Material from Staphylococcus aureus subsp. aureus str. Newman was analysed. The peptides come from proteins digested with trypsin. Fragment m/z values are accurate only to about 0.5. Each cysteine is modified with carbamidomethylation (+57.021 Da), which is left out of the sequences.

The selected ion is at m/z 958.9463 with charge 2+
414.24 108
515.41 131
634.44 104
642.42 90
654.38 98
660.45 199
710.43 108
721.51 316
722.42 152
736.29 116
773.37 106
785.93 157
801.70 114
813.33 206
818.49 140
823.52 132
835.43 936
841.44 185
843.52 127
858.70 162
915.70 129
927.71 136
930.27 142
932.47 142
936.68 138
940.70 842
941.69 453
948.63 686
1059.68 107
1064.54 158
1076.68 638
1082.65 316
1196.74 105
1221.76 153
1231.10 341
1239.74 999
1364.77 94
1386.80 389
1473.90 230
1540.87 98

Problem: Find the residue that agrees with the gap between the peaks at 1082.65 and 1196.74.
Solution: Gap: 114.09 | Match: asparagine (N) | Residue mass: 114.04

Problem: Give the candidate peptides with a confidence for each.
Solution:
#1 ISDQSFYQINSEQTEK: very high

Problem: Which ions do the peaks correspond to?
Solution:
- 634.44: y5
- 660.45: b6-18
- 721.51: y6
- 722.42: y6 M+1
- 801.70: y13(2+)
- 818.49: y7-17
- 823.52: b7-18
- 835.43: y7
- 841.44: b7
- 948.63: y8
- 1059.68: y9-17
- 1076.68: y9
- 1082.65: b9
- 1196.74: b10
- 1221.76: y10-18
- 1239.74: y10
- 1386.80: y11
- 1473.90: y12
- 1540.87: b13